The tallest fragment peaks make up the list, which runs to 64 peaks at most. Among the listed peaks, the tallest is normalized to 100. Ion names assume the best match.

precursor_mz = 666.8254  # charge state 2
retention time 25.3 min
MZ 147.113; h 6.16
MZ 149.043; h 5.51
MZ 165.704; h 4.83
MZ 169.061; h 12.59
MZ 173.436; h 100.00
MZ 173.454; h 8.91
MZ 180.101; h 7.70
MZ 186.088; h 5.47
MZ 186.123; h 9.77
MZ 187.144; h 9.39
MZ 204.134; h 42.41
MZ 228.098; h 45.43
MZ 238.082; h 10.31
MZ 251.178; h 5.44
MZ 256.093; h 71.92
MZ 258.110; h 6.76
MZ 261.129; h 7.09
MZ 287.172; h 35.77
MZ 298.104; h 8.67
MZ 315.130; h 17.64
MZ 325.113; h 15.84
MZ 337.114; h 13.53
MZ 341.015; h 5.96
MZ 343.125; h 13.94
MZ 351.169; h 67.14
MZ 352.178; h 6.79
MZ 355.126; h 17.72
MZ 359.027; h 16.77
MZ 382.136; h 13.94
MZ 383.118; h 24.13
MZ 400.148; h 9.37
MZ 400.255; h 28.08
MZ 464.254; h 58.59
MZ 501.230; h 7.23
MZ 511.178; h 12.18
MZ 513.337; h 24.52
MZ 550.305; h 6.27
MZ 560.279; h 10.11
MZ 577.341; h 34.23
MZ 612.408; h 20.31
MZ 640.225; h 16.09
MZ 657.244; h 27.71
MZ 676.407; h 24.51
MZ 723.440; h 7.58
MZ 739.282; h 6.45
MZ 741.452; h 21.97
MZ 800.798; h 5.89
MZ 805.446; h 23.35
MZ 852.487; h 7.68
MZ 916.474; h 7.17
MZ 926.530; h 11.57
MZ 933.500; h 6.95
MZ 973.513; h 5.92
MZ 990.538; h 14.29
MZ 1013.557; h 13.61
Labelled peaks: y(1) 147.11, y(2) 204.13, y(3) 351.17, y(4) 464.25, y(5) 577.34, y(6) 676.41, y(7) 805.45, y(8) 933.50, y(9) 990.54, b(2) 256.09, b(3) 343.13, b(4) 400.15, b(6) 657.24, y(2)-H2O 186.12, y(3)-CH4SO 287.17, y(4)-CH4SO 400.26, y(5)-CH4SO 513.34, y(6)-CH4SO 612.41, y(7)-CH4SO 741.45, y(8)-NH3 916.47, y(9)-CH4SO 926.53, y(9)-NH3 973.51, y(10)-CH4SO 1013.56, b(2)-H2O 238.08, b(3)-H2O 325.11, b(4)-H2O 382.14, b(4)-NH3 383.12, b(5)-NH3 511.18, b(6)-NH3 640.23, b(7)-NH3 739.28, a(2) 228.10, a(3) 315.13, internal GQ 186.09, internal QE 258.11, internal LM[+15.9949] 261.13
Matches:
1. [+26.0157]-DNSGQEVILM[+15.9949]GK (strong)
PTMs: an acetaldehyde adduct on the N-terminus and oxidation on M10
Monoisotopic mass: 1331.6391 Da
Precursor mass error: -2.2 ppm
Share of listed intensity explained: 74%
Backbone bonds with an ion: 10 of 11
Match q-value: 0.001
Protein match: Transcription antiterminator, PTS operon regulator, bglG4 (bglG4, Q184X6)
Residues: 16-27
Neutral mass: 1331.636 Da
Stretches of unproven order: D1-N2

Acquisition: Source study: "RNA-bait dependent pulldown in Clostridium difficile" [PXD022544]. Sample organism: Clostridioides difficile 630. RNA-binding proteins of Clostridium difficile strain 630 were captured from cell lysate with biotinylated bait RNAs on streptavidin beads and identified by mass spectrometry. The peptides come from proteins digested with trypsin. Instrument and fragmentation method: Orbitrap Fusion, HCD.